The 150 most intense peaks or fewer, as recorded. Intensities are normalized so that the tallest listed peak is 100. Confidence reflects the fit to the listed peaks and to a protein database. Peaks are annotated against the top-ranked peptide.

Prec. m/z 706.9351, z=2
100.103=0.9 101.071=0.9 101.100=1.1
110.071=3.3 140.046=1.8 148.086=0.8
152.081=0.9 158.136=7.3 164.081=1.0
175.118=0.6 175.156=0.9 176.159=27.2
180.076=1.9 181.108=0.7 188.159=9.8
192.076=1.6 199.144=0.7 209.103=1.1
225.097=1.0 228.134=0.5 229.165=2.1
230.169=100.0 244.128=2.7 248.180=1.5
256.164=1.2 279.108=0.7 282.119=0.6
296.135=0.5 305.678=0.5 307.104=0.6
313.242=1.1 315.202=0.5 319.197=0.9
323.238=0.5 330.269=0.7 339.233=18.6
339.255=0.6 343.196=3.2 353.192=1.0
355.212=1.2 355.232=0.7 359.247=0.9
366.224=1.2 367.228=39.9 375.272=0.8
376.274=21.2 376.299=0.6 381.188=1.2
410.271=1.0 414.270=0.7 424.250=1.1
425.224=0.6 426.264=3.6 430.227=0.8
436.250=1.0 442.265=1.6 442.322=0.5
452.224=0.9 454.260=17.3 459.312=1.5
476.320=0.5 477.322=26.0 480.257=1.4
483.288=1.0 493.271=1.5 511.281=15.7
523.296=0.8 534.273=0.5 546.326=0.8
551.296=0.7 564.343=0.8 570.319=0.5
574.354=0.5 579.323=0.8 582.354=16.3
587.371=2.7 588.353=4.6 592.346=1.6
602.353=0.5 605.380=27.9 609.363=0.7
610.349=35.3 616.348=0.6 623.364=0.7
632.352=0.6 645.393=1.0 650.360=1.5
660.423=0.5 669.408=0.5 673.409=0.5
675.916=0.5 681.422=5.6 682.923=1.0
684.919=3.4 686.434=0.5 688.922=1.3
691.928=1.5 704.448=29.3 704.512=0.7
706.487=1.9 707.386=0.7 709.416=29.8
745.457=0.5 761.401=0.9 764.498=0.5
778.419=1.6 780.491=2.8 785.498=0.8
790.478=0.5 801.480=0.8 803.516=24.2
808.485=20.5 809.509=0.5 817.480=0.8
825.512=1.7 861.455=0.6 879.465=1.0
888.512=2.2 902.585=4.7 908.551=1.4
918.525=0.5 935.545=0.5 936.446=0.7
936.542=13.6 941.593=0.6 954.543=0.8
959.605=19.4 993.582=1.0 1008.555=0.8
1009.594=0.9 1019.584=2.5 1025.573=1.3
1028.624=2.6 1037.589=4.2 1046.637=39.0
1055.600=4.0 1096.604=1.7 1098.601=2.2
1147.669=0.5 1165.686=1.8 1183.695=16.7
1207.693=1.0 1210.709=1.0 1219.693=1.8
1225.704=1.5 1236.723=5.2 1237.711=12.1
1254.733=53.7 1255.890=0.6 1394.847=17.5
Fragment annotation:
mz,ion
230.169,tag ion
367.228,b(1)
1046.637,y(8)
610.349,b(4)
709.416,b(5)
704.448,y(4)
605.380,y(3)
477.322,y(2)
803.516,y(5)
376.274,y(1)
808.485,b(6)
959.605,y(7)
339.233,a(1)
454.260,b(2)
582.354,a(4)
511.281,b(3)
936.542,b(7)
681.422,a(5)
902.585,y(6)
588.353,y(3)-NH3
1037.589,b(8)
426.264,a(2)
110.071,imm H
343.196,internal-SGVV
780.491,a(6)
244.128,internal-SGV
587.371,y(3)-H2O
1028.624,y(8)-H2O
1019.584,b(8)-H2O
493.271,b(3)-H2O
459.312,y(2)-H2O
908.551,a(7)
256.164,internal-GVV
355.212,b(5)++
483.288,a(3)
436.250,b(2)-H2O
1009.594,a(8)
101.071,imm Q
359.247,y(1)-NH3
785.498,y(5)-H2O
355.232,internal-GVVV
199.144,internal-VV
941.593,y(7)-H2O
790.478,b(6)-H2O
918.525,b(7)-H2O
228.134,internal-VQ
305.678,b(4)++
686.434,y(4)-H2O
Assignment: (tmt)-HSGVVVQTK(tmt) (very strong)
Mods: a TMT 6/10/11-plex tag on the N-terminus and a TMT 6/10/11-plex tag on K9
Formula: C57[13C]8H111N15[15N]2O17
Theoretical neutral mass: 1411.8553 Da
Protein's organism: Nematostella vectensis
Neutral mass: 1411.856 Da

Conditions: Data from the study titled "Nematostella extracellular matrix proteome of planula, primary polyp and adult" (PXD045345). The sample is from Nematostella vectensis. Digest: trypsin. Data acquired on Q Exactive.